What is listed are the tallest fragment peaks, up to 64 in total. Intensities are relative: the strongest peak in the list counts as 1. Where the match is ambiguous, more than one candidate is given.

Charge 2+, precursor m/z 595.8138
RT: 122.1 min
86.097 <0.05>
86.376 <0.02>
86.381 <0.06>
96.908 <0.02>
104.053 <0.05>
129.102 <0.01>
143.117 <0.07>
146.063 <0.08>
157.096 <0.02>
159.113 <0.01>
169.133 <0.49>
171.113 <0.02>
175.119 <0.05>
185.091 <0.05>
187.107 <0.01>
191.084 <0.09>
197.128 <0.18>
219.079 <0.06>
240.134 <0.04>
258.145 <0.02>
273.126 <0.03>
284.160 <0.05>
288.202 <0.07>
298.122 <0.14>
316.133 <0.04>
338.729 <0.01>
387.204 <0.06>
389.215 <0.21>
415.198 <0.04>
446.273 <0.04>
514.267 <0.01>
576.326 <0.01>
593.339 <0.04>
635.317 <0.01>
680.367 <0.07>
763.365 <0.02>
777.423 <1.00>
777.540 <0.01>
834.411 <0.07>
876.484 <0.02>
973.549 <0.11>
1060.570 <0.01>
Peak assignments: 175.119 [y1], 288.202 [y2], 635.317 [y5], 834.411 [y7], 171.113 [b2], 258.145 [b3], 240.134 [b3-H2O], 143.117 [a2], 86.097 [Imm-L/I], 104.053 [Imm-M]
Top hit: GLSVAQMTDLR
Confidence in the match: 90%
PTMs: none; Formula: C49H87N15O17S; Calculated monoisotopic mass: 1189.6125 Da; Error: +0.5 ppm; Explained intensity: 13%; Bond coverage: 6 of 10; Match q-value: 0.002; Residues the ladder does not order: G1-L2, A5-Q6, M7-D9

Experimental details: Experimental condition: organism: cyanobacterial consortium (Candidatus Phormidium alkaliphilum with heterotrophic bacteria); material: cell pellet; treatment: 13C-bicarbonate (2% 13C); setting: stirred photobioreactor, 16:8 h light:dark. For digestion, trypsin was used. For these measurements the instrument was Q Exactive and fragmentation was done by HCD.